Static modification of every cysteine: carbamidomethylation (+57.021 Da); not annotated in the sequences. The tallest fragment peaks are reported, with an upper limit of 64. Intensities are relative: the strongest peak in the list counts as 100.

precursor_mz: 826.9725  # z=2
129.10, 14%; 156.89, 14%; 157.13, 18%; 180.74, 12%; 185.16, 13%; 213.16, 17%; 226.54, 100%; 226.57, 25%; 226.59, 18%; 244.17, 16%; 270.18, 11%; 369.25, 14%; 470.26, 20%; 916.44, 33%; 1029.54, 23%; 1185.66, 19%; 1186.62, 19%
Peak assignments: 244.17 is y2 +PK; 470.26 is y4 +PE; 1029.54 is y10; 213.16 is b2 +LV; 369.25 is b4 +VG; 129.10 is y1-H2O; 185.16 is a2; 270.18 is internal GVL
Leading candidate: LVVGVGVLGAFGNPEPK - 0.90
Mods: none; Elemental formula: C77H125N19O21; Monoisotopic mass: 1651.9297 Da; Intensity explained: 33%; Cleavages seen: 5 of 16; Order not shown by the fragments: L1-V2, V3-G4, V5-V7, L8-N13, P14-E15, P16-K17

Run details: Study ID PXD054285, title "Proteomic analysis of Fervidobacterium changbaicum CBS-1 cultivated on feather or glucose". Sample organism: Fervidobacterium changbaicum. Comparative shotgun proteomics of the thermophilic bacterium Fervidobacterium changbaicum CBS-1 grown anaerobically on chicken feather or glucose as sole carbon source. Cellular proteome and exoproteome were analysed to find enzymes involved in feather keratin degradation. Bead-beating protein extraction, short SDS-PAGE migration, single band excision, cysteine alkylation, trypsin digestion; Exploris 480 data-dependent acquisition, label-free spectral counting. Protein digestion was performed with trypsin. Instrument of acquisition: Orbitrap Exploris 480.